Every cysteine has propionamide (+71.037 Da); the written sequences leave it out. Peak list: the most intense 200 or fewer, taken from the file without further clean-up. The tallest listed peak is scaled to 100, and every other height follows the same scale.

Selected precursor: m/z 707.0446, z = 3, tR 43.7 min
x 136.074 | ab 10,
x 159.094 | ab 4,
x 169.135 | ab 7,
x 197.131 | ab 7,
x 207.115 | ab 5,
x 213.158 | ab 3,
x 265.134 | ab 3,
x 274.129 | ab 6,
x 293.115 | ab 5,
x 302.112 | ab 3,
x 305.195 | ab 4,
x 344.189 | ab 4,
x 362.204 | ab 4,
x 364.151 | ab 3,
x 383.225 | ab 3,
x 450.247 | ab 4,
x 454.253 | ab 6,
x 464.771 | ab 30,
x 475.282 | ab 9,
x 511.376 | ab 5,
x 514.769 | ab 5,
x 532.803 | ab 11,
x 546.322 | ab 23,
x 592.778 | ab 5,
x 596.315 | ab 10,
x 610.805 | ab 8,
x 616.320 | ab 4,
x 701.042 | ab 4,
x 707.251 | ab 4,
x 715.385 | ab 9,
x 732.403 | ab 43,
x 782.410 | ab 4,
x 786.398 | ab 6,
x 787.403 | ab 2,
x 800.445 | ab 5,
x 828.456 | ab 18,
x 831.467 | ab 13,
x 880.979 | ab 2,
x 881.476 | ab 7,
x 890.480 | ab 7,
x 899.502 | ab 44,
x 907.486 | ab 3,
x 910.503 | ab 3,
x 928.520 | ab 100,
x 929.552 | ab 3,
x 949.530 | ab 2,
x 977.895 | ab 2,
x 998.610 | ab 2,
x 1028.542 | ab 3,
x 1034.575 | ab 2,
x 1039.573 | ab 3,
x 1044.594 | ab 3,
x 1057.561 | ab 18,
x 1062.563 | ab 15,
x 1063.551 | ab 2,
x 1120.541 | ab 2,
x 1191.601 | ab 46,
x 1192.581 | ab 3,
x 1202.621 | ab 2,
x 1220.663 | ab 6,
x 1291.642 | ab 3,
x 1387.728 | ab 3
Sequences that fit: {"DWSKVVLAYEPVWAIGTGK": "99%"}
Error: -1.4 ppm
Bond coverage: 12 of 18
Source protein: Triosephosphate isomerase (tpi1b, A0A8P4KHR7)
Precursor neutral mass: 2118.112 Da
Stretches of unproven order: D1-W2, S3-V5, G16-K19
Fragment ions: 928.520 -> y9, 1191.601 -> b10, 899.502 -> b8, 732.403 -> y7, 464.771 -> y9++, 546.322 -> y6, 1057.561 -> y10, 828.456 -> b7, 1062.563 -> b9, 831.467 -> y8, 136.074 -> Imm-Y, 596.315 -> b10++, 715.385 -> b6, 475.282 -> y5, 881.476 -> b8-H2O, 293.115 -> int(YE), 159.094 -> Imm-W, 344.189 -> y4-H2O, 362.204 -> y4, 450.247 -> b8++, 616.320 -> b5, 701.042 -> p-H2O+++, 364.151 -> int(AYE), 1039.573 -> y10-H2O, 1387.728 -> b12, 213.158 -> int(VL), 302.112 -> b2, 910.503 -> y9-H2O, 1291.642 -> y12, 1202.621 -> y11-H2O

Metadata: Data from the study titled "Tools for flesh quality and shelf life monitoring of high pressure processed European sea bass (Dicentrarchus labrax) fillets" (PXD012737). The specimen is from Dicentrarchus labrax. Recorded for this sample: run type: pooled QC. The proteins underwent trypsin digestion. The measurements were made on TripleTOF 5600.